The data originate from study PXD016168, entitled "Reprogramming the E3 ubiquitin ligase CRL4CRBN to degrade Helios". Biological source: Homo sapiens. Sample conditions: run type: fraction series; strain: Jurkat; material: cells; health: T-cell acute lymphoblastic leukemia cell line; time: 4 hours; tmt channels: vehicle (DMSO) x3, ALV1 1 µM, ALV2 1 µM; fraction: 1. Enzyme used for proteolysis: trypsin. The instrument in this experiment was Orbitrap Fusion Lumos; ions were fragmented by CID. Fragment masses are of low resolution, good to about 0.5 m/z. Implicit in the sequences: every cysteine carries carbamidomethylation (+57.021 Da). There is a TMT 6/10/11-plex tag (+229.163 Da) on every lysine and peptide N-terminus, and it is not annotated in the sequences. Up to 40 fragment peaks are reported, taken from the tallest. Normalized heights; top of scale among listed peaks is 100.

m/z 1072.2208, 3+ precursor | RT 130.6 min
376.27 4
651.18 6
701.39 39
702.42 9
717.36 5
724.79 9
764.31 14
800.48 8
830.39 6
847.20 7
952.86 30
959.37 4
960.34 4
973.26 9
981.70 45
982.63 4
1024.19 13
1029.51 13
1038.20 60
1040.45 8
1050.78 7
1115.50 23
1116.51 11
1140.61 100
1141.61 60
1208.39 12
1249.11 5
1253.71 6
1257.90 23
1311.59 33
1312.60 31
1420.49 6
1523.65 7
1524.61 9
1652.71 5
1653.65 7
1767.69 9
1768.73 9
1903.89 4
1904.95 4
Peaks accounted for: 376.27 y1, 701.39 y4, 800.48 y5, 1140.61 y8, 1253.71 y9, 1903.89 y15, 1050.78 y17++, 717.36 b4, 830.39 b5, 1115.50 b8, 1311.59 b10, 1523.65 b12, 1652.71 b13, 1767.69 b14, 981.70 b16++, 1038.20 b17++, 1208.39 b20++, 1257.90 b21++, 952.86 y24+++ or y15++, 702.42 y4 isotope, 1116.51 b8 isotope, 1141.61 y8 isotope, 1312.60 b10 isotope, 1768.73 b14 isotope, 1904.95 y15 isotope
Matches:
#1 ETEQINGNPVPDEN(+0.98)GHIPGWVPVEK - fairly high, 90%
Modified residues: deamidation on N14
Formula: C137[13C]8H222N34[15N]2O46
Error: +1.8 ppm
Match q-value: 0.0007
From protein: RNA ligase 1 (RLIG1, Q8N999)
Protein positions: 123-147
Species: Homo sapiens
Stretches of unproven order: E1-Q4, N6-N8, P9-V10, P11-D12, G15-H16, P18-W20, P22-E24